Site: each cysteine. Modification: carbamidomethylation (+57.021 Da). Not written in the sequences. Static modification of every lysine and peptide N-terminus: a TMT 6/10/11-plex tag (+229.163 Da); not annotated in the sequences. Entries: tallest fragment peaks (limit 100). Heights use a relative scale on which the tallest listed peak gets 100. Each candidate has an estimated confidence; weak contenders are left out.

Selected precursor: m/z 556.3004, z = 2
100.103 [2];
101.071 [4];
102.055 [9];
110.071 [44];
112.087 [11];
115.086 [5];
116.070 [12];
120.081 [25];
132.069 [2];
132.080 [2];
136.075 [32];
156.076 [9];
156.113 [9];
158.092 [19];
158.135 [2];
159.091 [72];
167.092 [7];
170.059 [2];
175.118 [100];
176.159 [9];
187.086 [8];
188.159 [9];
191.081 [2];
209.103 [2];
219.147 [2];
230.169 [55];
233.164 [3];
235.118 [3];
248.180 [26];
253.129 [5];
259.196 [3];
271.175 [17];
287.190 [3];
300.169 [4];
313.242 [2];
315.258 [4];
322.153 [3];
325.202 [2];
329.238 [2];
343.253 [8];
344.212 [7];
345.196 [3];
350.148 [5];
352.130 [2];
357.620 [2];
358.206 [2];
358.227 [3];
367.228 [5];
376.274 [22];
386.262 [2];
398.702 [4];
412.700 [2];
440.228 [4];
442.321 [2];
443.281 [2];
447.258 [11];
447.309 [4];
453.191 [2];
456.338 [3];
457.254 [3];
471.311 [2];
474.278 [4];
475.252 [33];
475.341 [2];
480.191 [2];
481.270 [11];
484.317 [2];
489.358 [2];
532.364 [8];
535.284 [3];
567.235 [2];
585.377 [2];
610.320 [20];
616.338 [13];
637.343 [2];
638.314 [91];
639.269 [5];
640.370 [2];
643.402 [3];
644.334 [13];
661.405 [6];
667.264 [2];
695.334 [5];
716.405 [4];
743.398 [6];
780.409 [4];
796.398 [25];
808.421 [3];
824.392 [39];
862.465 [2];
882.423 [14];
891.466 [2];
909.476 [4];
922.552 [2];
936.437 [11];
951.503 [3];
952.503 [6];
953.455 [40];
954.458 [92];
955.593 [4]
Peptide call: GGMYWLR - highly likely
Chemical formula: C49[13C]4H79N12[15N]O11S
Theoretical neutral mass: 1110.5847 Da
Mass error: +1.4 ppm
Matched intensity: 49%
Cleavages seen: 6 of 6
Precursor neutral mass: 1110.586 Da
Order taken from the database: none
Labelled peaks: y1 (175.12); y3 (474.28); y4 (637.34); b1 (287.19); b2 (344.21); b3 (475.25); b4 (638.31); b5 (824.39); y1-17 (158.09); y2-17 (271.18); y3-17 (457.25); a1 (259.20); a3 (447.26); a4 (610.32); a5 (796.40); GMY internal (352.13); imm. R-17 (112.09); imm. Y (136.08); imm. W (159.09); whole tag (230.17)

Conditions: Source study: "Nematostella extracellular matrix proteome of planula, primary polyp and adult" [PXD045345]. Derived from Nematostella vectensis. Experimental condition: material: decellularized mesoglea (extracellular matrix). The proteins were cleaved with trypsin. The peptides were measured on Q Exactive.